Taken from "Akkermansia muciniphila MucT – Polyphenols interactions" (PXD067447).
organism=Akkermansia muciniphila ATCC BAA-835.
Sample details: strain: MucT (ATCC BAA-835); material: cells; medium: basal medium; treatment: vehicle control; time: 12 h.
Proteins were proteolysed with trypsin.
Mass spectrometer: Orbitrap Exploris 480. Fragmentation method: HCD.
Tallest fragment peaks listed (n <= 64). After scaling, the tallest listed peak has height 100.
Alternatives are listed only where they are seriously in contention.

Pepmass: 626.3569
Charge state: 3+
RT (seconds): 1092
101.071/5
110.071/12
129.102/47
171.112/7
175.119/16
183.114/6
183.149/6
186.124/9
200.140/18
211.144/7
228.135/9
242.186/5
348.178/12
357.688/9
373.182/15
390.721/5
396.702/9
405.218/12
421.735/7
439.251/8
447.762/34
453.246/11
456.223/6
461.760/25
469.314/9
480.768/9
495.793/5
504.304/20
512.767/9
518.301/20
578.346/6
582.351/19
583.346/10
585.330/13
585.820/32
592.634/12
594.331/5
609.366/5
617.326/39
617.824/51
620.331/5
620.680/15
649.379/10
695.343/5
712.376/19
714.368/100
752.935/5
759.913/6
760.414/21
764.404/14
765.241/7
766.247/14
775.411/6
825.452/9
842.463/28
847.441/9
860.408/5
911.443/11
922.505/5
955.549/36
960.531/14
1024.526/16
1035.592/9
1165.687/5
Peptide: RTDKPNPLLKPWQQR (confidence 99%)
Chemical formula: C84H137N27O22; Calculated monoisotopic mass: 1876.0431 Da; Intensity explained: 44%; Source protein: Uncharacterized protein (Amuc_0364, B2UMZ7); Location: 291-305; Protein's organism: Akkermansia muciniphila; Observed mass: 1876.049 Da; Order not shown by the fragments: R1-D3, K4-N6, P11-Q14
Fragment matches: 175.119 = y_1; 714.368 = y_5; 357.688 = y_5^2; 842.463 = y_6; 421.735 = y_6^2; 955.549 = y_7; 1165.687 = y_9; 583.346 = y_9^2; 752.935 = y_12^2; 373.182 = b_3; 712.376 = b_6; 405.218 = b_7^2; 922.505 = b_8; 461.760 = b_8^2; 1035.592 = b_9; 518.301 = b_9^2; 582.351 = b_10^2; 695.343 = b_6-NH3; 348.178 = b_6-NH3^2; 396.702 = b_7-NH3^2; 453.246 = b_8-NH3^2; 620.680 = precursor-NH3^3; 183.149 = int(PL-CO); 211.144 = int(PL); 242.186 = int(LK); 101.071 = immonium Q